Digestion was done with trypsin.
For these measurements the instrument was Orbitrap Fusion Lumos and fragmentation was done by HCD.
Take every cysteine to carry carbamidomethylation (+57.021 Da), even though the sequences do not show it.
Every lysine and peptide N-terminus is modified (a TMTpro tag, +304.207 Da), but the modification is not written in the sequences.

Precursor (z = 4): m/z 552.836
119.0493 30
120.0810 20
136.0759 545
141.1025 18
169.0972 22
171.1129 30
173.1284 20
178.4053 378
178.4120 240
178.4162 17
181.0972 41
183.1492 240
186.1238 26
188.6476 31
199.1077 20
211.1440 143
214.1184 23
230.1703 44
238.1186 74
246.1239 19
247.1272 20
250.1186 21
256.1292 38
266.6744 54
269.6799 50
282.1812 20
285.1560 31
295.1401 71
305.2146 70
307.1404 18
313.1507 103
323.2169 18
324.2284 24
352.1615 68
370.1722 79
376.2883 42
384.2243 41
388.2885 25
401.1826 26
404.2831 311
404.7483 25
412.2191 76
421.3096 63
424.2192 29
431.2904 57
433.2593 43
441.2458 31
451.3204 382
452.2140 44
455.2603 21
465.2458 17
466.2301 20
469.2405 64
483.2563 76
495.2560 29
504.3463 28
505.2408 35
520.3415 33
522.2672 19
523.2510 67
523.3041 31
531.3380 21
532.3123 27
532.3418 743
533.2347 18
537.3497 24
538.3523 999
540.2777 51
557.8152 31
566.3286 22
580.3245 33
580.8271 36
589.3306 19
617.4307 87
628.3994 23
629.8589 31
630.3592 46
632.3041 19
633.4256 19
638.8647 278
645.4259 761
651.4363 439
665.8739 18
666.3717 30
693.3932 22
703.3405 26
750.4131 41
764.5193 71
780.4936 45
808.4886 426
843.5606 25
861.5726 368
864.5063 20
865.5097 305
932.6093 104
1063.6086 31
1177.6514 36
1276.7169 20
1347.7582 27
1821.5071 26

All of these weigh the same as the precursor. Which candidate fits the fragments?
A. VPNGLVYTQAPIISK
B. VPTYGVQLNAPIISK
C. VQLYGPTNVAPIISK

VQLYGPTNVAPIISK, labeled C. The number of matched b and y ions is 11 for A, 11 for B and 17 for C.

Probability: 99%
Interpreted peaks: 136.0759 = Y immonium | 141.1025 = internal AP-CO | 169.0972 = internal AP | 171.1129 = internal VA | 181.0972 = internal PT-H2O | 183.1492 = internal PI-CO | 186.1238 = internal NV-CO | 199.1077 = internal PT | 211.1440 = internal PI | 214.1184 = internal NV | 238.1186 = internal GPT-H2O | 256.1292 = internal GPT | 269.6799 = y2^2 | 282.1812 = internal API | 285.1560 = internal NVA | 295.1401 = internal PTN-H2O | 305.2146 = intact tag | 313.1507 = internal PTN | 324.2284 = internal PII | 370.1722 = internal GPTN | 376.2883 = a1 | 404.2831 = b1 | 412.2191 = internal PTNV | 431.2904 = y5^2 | 451.3204 = y1 | 483.2563 = internal PTNVA | 504.3463 = a2 | 520.3415 = y2-H2O | 532.3418 = b2 | 538.3523 = y2 | 617.4307 = a3 | 628.3994 = b3-NH3 | 633.4256 = y3-H2O | 645.4259 = b3 | 651.4363 = y3 | 764.5193 = y4 | 780.4936 = a4 | 808.4886 = b4 | 843.5606 = y5-H2O | 861.5726 = y5 | 865.5097 = b5 | 932.6093 = y6 | 1063.6086 = b7 | 1177.6514 = b8 | 1276.7169 = b9 | 1347.7582 = b10